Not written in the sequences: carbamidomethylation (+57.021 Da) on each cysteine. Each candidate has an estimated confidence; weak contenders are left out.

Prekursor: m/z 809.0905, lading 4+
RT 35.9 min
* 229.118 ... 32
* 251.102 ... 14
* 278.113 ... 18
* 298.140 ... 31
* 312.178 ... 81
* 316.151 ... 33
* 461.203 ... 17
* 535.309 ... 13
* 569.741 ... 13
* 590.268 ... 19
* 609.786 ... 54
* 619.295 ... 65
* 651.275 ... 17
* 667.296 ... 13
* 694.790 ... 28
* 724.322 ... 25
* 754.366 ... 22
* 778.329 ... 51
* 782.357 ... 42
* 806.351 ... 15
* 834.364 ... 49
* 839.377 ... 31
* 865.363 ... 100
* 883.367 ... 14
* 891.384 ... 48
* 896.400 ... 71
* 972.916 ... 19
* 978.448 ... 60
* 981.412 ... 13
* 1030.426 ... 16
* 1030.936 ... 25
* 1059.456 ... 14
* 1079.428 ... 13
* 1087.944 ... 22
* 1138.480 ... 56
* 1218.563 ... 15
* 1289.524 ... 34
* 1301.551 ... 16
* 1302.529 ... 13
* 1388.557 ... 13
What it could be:
1) RGAYGGGYGGYDDYNGYNDGYGFGSDRFGR [probable, 90%]
Mods: none
Elemental formula: C142H185N41O48
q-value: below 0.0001
Order taken from the database: R1-G7, G16-Y17, G20-D26, R27-R30
Assigned peaks: 896.400 = b10, 619.295 = b7, 609.786 = y11²⁺, 834.364 = y15²⁺, 891.384 = y16²⁺, 782.357 = b8, 1289.524 = b13, 839.377 = b9, 1030.936 = y18²⁺ 13C, 724.322 = y13²⁺, 1087.944 = y19²⁺, 754.366 = a8, 972.916 = y17²⁺, 278.113 = int YN, 1030.426 = y18²⁺, 1218.563 = y11, 1059.456 = b11, 667.296 = y12²⁺, 1079.428 = y19-NH3²⁺, 535.309 = y4
Probably co-isolated: DLSYCLSGMYDHR/2 at m/z 808.84, with 229.118 = b2, 312.178 = y2, 316.151 = b3, 590.268 = y4, 778.329 = y6, 865.363 = y7, 978.448 = y8, 1138.480 = y9

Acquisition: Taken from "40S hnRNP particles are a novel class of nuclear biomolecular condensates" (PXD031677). This one is from Homo sapiens. Cleavage enzyme: trypsin.